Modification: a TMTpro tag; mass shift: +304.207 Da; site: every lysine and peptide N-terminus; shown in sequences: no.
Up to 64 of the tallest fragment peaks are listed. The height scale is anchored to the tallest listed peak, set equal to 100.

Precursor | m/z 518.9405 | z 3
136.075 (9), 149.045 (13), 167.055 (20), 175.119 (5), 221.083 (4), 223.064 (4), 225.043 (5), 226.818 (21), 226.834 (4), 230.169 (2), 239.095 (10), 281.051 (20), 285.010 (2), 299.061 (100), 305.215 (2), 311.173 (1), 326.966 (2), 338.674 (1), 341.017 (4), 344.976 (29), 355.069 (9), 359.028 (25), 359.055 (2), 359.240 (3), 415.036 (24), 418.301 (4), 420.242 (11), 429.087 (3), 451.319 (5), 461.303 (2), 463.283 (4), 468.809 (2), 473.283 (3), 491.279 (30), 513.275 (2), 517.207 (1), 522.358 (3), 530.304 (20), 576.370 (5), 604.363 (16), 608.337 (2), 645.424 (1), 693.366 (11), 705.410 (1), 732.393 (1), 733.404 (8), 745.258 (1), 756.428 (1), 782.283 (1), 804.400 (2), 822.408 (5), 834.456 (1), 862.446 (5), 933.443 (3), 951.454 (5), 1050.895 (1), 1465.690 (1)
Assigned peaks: 175.12 = y1 +R; 359.24 = y3 +AI; 473.28 = y4 +N; 530.30 = y5 +G; 693.37 = y6 +Y; 822.41 = y7 +E; 951.45 = y8 +E; 420.24 = b1 +D; 491.28 = b2 +A; 604.36 = b3 +I; 733.40 = b4 +E; 862.45 = b5 +E; 338.67 = y6-NH3^2; 804.40 = y7-H2O; 933.44 = y8-H2O; 463.28 = a2; 576.37 = a3; 705.41 = a4; 834.46 = a5; 136.08 = imm. Y; 305.22 = cleaved tag
Likeliest peptide: DAIEEYGNAIR (0.99)
PTMs: only the fixed ones
Share of listed intensity explained: 31%
Bonds covered: 9 of 10
Measured neutral mass: 1553.800 Da
Stretches of unproven order: A9-I10

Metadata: Protease: trypsin. Which instrument? Orbitrap Fusion Lumos.